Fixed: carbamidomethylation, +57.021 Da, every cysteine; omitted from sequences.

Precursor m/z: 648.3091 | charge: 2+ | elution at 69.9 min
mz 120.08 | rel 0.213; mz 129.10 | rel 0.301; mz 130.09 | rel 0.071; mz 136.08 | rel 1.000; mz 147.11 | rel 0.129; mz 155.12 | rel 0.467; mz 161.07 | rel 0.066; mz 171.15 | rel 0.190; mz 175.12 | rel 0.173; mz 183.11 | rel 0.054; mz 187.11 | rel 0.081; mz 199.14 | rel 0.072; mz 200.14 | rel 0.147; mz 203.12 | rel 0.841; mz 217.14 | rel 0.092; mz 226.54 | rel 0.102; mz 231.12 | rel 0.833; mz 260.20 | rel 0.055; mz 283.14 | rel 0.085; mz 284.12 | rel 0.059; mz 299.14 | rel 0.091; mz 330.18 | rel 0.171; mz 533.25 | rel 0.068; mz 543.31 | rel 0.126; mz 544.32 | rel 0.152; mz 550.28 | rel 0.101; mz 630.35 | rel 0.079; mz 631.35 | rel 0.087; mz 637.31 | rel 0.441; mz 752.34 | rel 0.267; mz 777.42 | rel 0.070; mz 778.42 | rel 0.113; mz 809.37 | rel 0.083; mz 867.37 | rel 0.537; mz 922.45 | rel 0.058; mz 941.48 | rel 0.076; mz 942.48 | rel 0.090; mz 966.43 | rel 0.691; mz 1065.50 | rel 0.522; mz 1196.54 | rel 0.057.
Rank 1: VMVVDDSPFMR, very high
Elemental formula: C56H90N14O17S2
Precursor error: -1.0 ppm
Share of listed intensity explained: 58%
Bonds covered: 8 of 10
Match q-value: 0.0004
Protein match: Protein-glutamate methylesterase/protein-glutamine glutaminase (cheB, H9UCJ2)
Position in protein: 8-18
Order not fixed by the main ion series: P8-M10
Peak assignments:
mz 120.08 | rel 0.213 | ann imm(F); mz 129.10 | rel 0.301 | ann ?; mz 130.09 | rel 0.071 | ann ?; mz 136.08 | rel 1.000 | ann ?; mz 147.11 | rel 0.129 | ann ?; mz 155.12 | rel 0.467 | ann ?; mz 161.07 | rel 0.066 | ann ?; mz 171.15 | rel 0.190 | ann internal-VV-CO; mz 175.12 | rel 0.173 | ann y1; mz 183.11 | rel 0.054 | ann ?; mz 187.11 | rel 0.081 | ann ?; mz 199.14 | rel 0.072 | ann internal-VV; mz 200.14 | rel 0.147 | ann ?; mz 203.12 | rel 0.841 | ann a2; mz 217.14 | rel 0.092 | ann ?; mz 226.54 | rel 0.102 | ann ?; mz 231.12 | rel 0.833 | ann b2; mz 260.20 | rel 0.055 | ann ?; mz 283.14 | rel 0.085 | ann ?; mz 284.12 | rel 0.059 | ann ?; mz 299.14 | rel 0.091 | ann ?; mz 330.18 | rel 0.171 | ann b3; mz 533.25 | rel 0.068 | ann y9++; mz 543.31 | rel 0.126 | ann ?; mz 544.32 | rel 0.152 | ann ?; mz 550.28 | rel 0.101 | ann y4; mz 630.35 | rel 0.079 | ann ?; mz 631.35 | rel 0.087 | ann ?; mz 637.31 | rel 0.441 | ann y5; mz 752.34 | rel 0.267 | ann y6; mz 777.42 | rel 0.070 | ann ?; mz 778.42 | rel 0.113 | ann ?; mz 809.37 | rel 0.083 | ann ?; mz 867.37 | rel 0.537 | ann y7; mz 922.45 | rel 0.058 | ann ?; mz 941.48 | rel 0.076 | ann ?; mz 942.48 | rel 0.090 | ann ?; mz 966.43 | rel 0.691 | ann y8; mz 1065.50 | rel 0.522 | ann y9; mz 1196.54 | rel 0.057 | ann y10.

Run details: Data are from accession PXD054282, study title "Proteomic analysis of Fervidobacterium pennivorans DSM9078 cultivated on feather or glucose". This sample is of Fervidobacterium pennivorans DSM 9078 origin. Sample details: strain: DSM 9078; genome: CP003260. The protease here was trypsin. Instrument of acquisition: Orbitrap Exploris 480.